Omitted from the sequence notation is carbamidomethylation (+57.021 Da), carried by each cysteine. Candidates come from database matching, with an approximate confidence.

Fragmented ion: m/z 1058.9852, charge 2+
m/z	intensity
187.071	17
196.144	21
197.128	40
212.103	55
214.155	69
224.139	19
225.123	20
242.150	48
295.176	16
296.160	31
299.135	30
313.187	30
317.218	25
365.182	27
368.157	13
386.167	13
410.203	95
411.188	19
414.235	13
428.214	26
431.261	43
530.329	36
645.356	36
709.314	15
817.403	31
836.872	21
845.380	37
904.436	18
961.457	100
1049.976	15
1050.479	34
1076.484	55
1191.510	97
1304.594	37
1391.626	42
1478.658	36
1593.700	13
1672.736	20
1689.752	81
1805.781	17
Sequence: QLADPNSSIDDGSGDDVNGLK
How sure: 99%
Modified residues: none; Chemical formula: C85H137N25O38; Intensity explained: 91%; Cleavages seen: 15 of 20; Protein: serine--tRNA ligase (CTHT_0007410, G0RYP4); Species: Chaetomium thermophilum; Measured neutral mass: 2115.956 Da; Order not fixed by the main ion series: Q1-L2, P5-N6, G14-D15, G19-K21
Annotation:
int(AD)	187.07
int(PN)	212.10
a2	214.16
b2-H2O	224.14
b2-NH3	225.12
b2	242.15
b3-H2O	295.18
b3-NH3	296.16
int(PNS)	299.14
b3	313.19
y3	317.22
int(PNSS)	386.17
b4-H2O	410.20
b4-NH3	411.19
y4-NH3	414.24
b4	428.21
y4	431.26
y5	530.33
y6	645.36
b7-NH3	709.31
y8	817.40
y17-NH3++	836.87
y17++	845.38
y9	904.44
y10	961.46
precursor-H2O++	1049.98
precursor-NH3++	1050.48
y11	1076.48
y12	1191.51
y13	1304.59
y14	1391.63
y15	1478.66
y17-NH3	1672.74
y17	1689.75

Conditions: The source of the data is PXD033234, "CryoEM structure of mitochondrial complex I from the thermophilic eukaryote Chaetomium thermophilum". Organism: Thermochaetoides thermophila. The sample: material: purified mitochondrial complex I. The protein sample was treated with trypsin for digestion. Instrument used: Orbitrap Fusion Lumos. Fragmentation used: HCD.